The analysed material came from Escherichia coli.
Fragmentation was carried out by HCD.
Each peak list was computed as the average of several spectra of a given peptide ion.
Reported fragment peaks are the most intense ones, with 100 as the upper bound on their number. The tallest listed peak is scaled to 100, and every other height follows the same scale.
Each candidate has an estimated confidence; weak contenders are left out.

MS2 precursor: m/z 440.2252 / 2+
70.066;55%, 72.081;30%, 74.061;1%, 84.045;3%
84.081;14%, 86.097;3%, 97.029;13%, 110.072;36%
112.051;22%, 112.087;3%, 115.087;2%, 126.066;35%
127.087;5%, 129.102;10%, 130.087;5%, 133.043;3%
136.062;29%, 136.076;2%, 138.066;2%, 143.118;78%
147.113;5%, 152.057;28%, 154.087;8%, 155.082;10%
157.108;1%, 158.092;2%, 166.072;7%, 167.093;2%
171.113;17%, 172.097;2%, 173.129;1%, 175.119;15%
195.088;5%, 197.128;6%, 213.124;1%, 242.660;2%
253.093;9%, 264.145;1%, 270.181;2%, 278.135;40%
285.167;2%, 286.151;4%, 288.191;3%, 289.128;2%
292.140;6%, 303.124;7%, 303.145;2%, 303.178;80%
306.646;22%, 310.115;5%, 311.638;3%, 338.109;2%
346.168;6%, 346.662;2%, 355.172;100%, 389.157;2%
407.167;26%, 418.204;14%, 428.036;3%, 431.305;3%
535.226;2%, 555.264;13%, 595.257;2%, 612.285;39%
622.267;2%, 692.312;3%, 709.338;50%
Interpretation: AVPGHDQR
Certainty: very high, 99%
Not ruled out: n/a
Modified residues: none
Monoisotopic mass: 878.4359 Da
Backbone bonds with an ion: 6 of 7
Protein: Leucine--tRNA ligase (leuS, P07813)
Taxon: Escherichia coli
Explained peaks: 355.172 -> y6++, 303.178 -> y2+, 143.118 -> a2+, 70.066 -> immonium P, 709.338 -> y6+, 278.135 -> y4++, 612.285 -> y5+, 110.072 -> immonium H, 72.081 -> immonium V, 407.167 -> PGHD internal, 306.646 -> y5++, 171.113 -> b2+, 175.119 -> y1+, 418.204 -> y3+, 555.264 -> y4+, 155.082 -> PG internal, 253.093 -> HD internal, 292.140 -> PGH internal, 197.128 -> VP internal, 346.168 -> y6-H2O++, 195.088 -> GH internal, 127.087 -> PG-CO internal, 310.115 -> GHD internal, 286.151 -> y2-NH3+, 692.312 -> y6-NH3+, 112.087 -> immonium R-NH3, 84.045 -> immonium Q-NH3, 346.662 -> y6-NH3++, 595.257 -> y5-NH3+, 535.226 -> PGHDQ internal, 158.092 -> y1-NH3+, 285.167 -> y2-H2O+, 167.093 -> GH-CO internal, 157.108 -> y1-H2O+